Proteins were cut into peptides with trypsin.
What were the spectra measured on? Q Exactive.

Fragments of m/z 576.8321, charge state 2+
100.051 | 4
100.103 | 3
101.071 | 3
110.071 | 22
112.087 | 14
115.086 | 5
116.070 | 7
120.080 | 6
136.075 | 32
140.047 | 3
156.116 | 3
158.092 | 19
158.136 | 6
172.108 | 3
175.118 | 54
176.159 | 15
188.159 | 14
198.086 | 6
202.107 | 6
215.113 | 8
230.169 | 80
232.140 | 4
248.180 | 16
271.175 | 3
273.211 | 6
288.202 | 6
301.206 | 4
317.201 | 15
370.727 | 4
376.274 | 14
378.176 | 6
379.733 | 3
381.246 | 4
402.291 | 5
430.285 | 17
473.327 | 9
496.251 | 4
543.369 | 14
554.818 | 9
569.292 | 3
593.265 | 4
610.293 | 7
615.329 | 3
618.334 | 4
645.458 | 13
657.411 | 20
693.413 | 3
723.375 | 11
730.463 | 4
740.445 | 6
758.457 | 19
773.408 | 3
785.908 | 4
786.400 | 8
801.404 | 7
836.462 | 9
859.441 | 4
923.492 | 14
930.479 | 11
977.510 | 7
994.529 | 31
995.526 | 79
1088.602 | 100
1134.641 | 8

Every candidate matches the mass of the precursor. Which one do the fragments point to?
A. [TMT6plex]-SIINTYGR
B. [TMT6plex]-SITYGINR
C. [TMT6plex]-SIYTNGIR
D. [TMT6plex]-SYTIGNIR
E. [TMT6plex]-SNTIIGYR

(A)

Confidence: confident
Interpreted peaks:
112.087: imm(R-NH3)
136.075: imm(Y)
158.092: y1-NH3
175.118: y1
215.113: y2-NH3
230.169: cleaved tag
232.140: y2
317.201: b1
378.176: y3-NH3
402.291: a2
430.285: b2
496.251: y4
543.369: b3
593.265: y5-NH3
610.293: y5
657.411: b4
723.375: y6
730.463: a5
740.445: b5-H2O
758.457: b5
836.462: y7